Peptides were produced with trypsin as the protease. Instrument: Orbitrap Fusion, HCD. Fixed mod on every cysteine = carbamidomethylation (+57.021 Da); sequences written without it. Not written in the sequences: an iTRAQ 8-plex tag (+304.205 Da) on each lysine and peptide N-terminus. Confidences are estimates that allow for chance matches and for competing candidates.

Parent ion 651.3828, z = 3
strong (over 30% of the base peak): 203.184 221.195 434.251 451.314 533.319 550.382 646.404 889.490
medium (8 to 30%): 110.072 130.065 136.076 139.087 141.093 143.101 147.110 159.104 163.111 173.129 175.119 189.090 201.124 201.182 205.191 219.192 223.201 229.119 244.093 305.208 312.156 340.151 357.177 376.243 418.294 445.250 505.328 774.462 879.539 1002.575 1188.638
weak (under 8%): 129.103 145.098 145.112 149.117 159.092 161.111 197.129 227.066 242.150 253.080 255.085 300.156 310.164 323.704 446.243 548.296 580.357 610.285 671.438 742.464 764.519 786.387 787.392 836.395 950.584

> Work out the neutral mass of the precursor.
1951.127 Da = 3 × (m/z − 1.00728).

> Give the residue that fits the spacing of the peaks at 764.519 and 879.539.
The gap amounts to 115.020; the matching residue is aspartate (D) at residue mass 115.027.

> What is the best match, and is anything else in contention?
1. EVLQDIADLTVK: 99%

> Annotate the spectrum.
m/z 451.314: y1
m/z 889.490: b5
m/z 533.319: b2
m/z 434.251: b1
m/z 646.404: b3
m/z 550.382: y2
m/z 201.124: int TV
m/z 774.462: b4
m/z 244.093: int QD
m/z 1188.638: b8
m/z 357.177: int LQD
m/z 1002.575: b6
m/z 229.119: int DI
m/z 173.129: int TV-CO
m/z 505.328: a2
m/z 879.539: y5
m/z 242.150: int LQ
m/z 764.519: y4
m/z 300.156: int DIA
m/z 950.584: y6

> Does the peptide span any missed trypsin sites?
Zero.

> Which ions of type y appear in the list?
y1, y2, y4, y5 and y6.